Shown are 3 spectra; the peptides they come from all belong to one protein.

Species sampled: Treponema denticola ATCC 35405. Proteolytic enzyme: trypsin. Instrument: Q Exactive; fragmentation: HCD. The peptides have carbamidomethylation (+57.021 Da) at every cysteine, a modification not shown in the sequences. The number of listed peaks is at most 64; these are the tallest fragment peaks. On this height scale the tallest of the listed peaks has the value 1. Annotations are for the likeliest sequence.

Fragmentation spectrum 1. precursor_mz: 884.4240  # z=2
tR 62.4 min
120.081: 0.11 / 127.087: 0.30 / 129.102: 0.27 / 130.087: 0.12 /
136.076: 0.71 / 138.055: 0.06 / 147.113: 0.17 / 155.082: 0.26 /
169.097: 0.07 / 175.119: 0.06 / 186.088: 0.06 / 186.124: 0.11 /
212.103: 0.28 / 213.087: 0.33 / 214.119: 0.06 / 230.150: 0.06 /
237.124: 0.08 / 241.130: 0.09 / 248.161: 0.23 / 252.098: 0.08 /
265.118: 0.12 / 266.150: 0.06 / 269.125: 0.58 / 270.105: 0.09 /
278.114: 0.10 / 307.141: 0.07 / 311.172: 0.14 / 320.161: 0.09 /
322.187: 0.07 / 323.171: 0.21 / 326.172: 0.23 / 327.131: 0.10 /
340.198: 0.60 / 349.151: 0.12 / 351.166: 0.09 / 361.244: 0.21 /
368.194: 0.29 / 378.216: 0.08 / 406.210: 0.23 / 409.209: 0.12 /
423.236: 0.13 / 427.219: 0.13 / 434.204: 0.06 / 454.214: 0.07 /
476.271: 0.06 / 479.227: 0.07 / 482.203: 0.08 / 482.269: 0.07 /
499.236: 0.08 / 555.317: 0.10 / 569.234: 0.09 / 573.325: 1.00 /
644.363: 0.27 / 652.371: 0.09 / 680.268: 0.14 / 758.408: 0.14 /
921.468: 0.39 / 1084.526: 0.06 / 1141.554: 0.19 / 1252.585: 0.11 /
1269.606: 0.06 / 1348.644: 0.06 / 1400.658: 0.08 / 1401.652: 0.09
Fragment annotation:
- 127.087: a(2)
- 129.102: y(1)-H2O
- 130.087: y(1)-NH3
- 136.076: imm(Y)
- 147.113: y(1)
- 155.082: b(2)
- 169.097: internal AP
- 186.088: internal QG
- 186.124: internal NV-CO
- 212.103: internal PN
- 213.087: internal PD
- 214.119: internal NV
- 230.150: y(2)-H2O
- 241.130: a(3)
- 248.161: y(2)
- 252.098: b(3)-NH3
- 269.125: b(3)
- 278.114: internal YN
- 311.172: internal PNV
- 326.172: internal PDL
- 340.198: a(4)
- 349.151: internal QGY
- 351.166: b(4)-NH3
- 361.244: y(3)
- 368.194: b(4)
- 427.219: internal PDLT
- 476.271: y(4)
- 482.203: b(5)-NH3
- 499.236: b(5)
- 555.317: y(5)-H2O
- 573.325: y(5)
- 644.363: y(6)
- 758.408: y(7)
- 921.468: y(8)
- 1084.526: y(9)
- 1141.554: y(10)
- 1252.585: y(11)-NH3
- 1269.606: y(11)
- 1400.658: y(12)
- 1401.652: y(12) iso1
Proposed sequence: GPNVMQGYYNAPDLTK, probability 99%

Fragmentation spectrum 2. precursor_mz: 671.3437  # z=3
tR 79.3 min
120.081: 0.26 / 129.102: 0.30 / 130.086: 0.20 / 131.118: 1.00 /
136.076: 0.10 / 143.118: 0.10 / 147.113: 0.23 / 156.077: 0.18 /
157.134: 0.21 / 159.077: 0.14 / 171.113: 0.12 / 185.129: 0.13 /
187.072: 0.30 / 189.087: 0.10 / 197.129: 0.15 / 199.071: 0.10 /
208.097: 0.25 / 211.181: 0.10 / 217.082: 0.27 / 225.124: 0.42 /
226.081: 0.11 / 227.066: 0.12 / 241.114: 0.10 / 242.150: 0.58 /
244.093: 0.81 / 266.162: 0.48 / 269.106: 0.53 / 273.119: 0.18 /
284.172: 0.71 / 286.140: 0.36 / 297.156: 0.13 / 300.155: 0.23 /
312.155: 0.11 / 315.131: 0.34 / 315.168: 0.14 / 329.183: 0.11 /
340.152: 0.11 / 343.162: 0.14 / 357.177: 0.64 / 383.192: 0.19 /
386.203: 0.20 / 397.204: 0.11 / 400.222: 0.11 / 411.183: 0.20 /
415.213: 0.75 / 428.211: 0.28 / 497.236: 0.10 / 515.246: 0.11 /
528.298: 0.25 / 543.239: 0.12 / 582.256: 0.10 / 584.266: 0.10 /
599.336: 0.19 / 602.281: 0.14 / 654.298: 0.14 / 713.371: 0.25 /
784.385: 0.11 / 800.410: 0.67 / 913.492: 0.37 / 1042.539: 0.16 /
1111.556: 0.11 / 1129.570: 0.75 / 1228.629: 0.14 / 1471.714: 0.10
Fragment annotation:
- 129.102: y(1)-H2O
- 130.086: y(1)-NH3
- 143.118: internal IG-CO
- 147.113: y(1)
- 157.134: internal AI-CO
- 159.077: internal DA-CO
- 171.113: internal IG
- 185.129: internal AI
- 187.072: internal DA
- 189.087: internal SE-CO
- 199.071: internal SE-H2O
- 217.082: internal SE
- 225.124: b(2)-NH3
- 241.114: internal MH-CO
- 242.150: b(2)
- 244.093: internal QD
- 266.162: y(2)-H2O
- 269.106: internal MH
- 273.119: internal SNA
- 284.172: y(2)
- 286.140: internal IGD
- 297.156: internal ISN-H2O
- 300.155: internal DAI
- 315.131: internal QDA
- 315.168: internal ISN
- 329.183: a(3)
- 340.152: b(3)-NH3
- 343.162: internal GDAV
- 357.177: b(3)
- 386.203: internal ISNA
- 397.204: y(3)-H2O
- 400.222: a(4)
- 415.213: y(3)
- 428.211: b(4)
- 528.298: y(4)
- 599.336: y(5)
- 713.371: y(6)
- 784.385: b(8)
- 800.410: y(7)
- 913.492: y(8)
- 1042.539: y(9)
- 1111.556: y(10)-H2O
- 1129.570: y(10)
- 1228.629: y(11)
- 1471.714: y(14)
Proposed sequence: LQDAIGDAVSEISNAIMHK, probability 99%

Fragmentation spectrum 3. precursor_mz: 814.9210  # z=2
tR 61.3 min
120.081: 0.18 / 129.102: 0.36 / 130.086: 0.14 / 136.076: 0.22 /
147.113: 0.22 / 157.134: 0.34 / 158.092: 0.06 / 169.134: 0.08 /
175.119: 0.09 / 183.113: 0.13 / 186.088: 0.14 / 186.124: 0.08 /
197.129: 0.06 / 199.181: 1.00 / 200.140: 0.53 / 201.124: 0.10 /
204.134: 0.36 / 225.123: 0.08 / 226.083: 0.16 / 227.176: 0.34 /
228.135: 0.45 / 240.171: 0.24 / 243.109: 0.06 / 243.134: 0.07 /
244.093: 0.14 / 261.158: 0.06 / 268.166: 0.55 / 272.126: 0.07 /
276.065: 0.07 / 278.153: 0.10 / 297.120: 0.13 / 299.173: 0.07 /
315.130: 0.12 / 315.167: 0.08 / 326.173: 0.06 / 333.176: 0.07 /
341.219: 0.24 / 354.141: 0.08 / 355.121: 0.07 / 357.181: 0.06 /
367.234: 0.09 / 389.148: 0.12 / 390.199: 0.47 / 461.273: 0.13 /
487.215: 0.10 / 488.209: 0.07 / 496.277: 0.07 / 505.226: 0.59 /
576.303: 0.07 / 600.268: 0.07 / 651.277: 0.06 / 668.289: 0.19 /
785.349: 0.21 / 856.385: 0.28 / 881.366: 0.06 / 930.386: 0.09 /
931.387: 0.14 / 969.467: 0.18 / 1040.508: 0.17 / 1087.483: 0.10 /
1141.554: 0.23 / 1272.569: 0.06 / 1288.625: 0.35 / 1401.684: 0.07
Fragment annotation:
- 120.081: imm(F)
- 158.092: y(1)-NH3
- 175.119: y(1)
- 200.140: a(2)
- 228.135: b(2)
- 341.219: b(3)
- 600.268: y(4)
- 785.349: y(6)
- 856.385: y(7)
- 969.467: y(8)
- 1040.508: y(9)
- 1141.554: y(10)
- 1288.625: y(11)
Proposed sequence: NLIFTAIAGQHCQR, probability 99%

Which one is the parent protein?
AMP-binding enzyme family protein (TDE_2186, Q73KN1).

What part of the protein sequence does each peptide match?
NLIFTAIAGQHCQR (182-195), GPNVMQGYYNAPDLTK (384-399), LQDAIGDAVSEISNAIMHK (474-492).

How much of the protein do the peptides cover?
The protein has 551 residues and they cover 49 of them (9%).